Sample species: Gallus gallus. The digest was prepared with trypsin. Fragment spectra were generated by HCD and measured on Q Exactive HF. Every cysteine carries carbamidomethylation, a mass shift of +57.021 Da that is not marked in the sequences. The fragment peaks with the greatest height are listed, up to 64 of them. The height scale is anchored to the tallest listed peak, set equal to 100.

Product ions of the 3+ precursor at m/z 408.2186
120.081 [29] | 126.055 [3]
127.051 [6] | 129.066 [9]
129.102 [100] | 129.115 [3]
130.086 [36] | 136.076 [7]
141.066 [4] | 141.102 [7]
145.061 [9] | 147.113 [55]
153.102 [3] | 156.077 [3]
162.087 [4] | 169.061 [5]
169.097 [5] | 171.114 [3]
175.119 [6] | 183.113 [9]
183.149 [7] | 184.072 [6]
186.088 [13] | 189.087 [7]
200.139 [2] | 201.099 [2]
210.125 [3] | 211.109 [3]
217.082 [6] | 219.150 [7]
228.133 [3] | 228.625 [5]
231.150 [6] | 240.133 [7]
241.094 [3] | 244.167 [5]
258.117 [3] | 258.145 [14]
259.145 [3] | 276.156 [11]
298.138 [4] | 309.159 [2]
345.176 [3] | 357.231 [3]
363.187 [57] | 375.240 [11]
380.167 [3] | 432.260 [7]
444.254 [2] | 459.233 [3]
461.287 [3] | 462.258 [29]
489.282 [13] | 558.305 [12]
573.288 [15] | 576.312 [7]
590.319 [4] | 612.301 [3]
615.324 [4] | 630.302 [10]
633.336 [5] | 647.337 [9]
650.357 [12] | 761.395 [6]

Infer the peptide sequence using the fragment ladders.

With m/z 408.2186 and charge 3+, the precursor has a neutral mass of 1221.634 Da.

y series, read from the C-terminus, beginning at water plus a proton (19.018):
y1 147.113: +128.095 = K
y2 276.156: +129.043 = E
y3 363.187: +87.031 = S
y4 462.258: +99.071 = V
y5 590.319: +128.061 = Q
y6 647.337: +57.018 = G
What remains between the final y ion and the whole peptide (MH+)? 575.30 = an open gap

Starting from a proton (1.007), the b series reads from the N-terminus:
b? 375.240: +374.233 = an open gap
b? 432.260: +57.020 = G
b? 489.282: +57.022 = G
b? 576.312: +87.030 = S
b? 633.336: +57.024 = G
b? 761.395: +128.059 = Q

The steps fix {374.233}GGSGQVSEK, where a mass stands for residues that they leave open.

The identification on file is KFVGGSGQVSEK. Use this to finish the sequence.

374.233 Da is KFV, whose residues add up to 374.232.
Its calculated mass is 1221.635 Da, and the precursor gives 1221.634.

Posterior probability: 99%
Matched peaks:
ion	m/z
y1-H2O	129.102
y3	363.187
y1	147.113
y1-NH3	130.086
y4	462.258
immonium F	120.081
y5-NH3	573.288
y2-H2O	258.145
internal-GQ	186.088
b5	489.282
b6-H2O	558.305
b3	375.240
y2	276.156
internal-GS	145.061
y6	647.337
internal-SE-CO	189.087
b4	432.260
b6	576.312
internal-SE	217.082
internal-GS-H2O	127.051
b8	761.395
b7	633.336
y5	590.319
b7-H2O	615.324
b2-NH3	259.145
a5	461.287
b3-H2O	357.231
y3-H2O	345.176
internal-QV	228.133
internal-QV-CO	200.139